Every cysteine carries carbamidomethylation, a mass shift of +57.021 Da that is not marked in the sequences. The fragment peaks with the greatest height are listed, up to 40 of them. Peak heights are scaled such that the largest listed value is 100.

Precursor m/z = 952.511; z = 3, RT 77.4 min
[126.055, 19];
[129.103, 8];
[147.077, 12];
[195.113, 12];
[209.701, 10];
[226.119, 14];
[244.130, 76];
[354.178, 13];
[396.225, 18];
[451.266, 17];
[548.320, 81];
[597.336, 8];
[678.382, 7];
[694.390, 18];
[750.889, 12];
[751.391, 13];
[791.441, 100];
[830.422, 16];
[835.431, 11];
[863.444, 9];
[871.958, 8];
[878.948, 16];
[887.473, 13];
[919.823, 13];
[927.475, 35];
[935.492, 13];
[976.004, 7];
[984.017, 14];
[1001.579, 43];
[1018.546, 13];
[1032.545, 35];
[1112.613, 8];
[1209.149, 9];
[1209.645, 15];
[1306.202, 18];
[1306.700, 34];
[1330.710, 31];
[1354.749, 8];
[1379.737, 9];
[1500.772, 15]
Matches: {"PPPPGRPQGPPPPGGNPQQPLPPPAGKPQ selected as M+1": "fairly high"}
Modified residues: none
Calculated monoisotopic mass: 2853.5038 Da
Intensity explained: 80%
Bonds covered: 11 of 28
Taxon: Homo sapiens
Precursor neutral mass: 2854.511 Da (M+1 peak)
What each peak is:
y1 147.08
y2 244.13
y6 597.34
y7 694.39
y8 791.44
y8++ 396.23
y10 1001.58
y13 1354.75
y27++ 1330.71
y27+++ 887.47
y28+++ 919.82
b2 195.11
b16 1500.77
b16++ 750.89
b18++ 863.44
b19++ 927.48
b20++ 976.00
b21++ 1032.55
b27++ 1306.20
y2-H2O 226.12
y11-NH3 1112.61
internal-PQQ 354.18
internal-PPAGK 451.27
internal-PPPAGK 548.32
b16++ isotope 751.39
b27++ isotope 1306.70

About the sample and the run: Sample from Homo sapiens. Recorded for this sample: material: stimulated saliva; extract: LysC and trypsin digest; method: nano-LC C18 reversed phase, Q Exactive HF, top12 DDA HCD. Fragmented using HCD.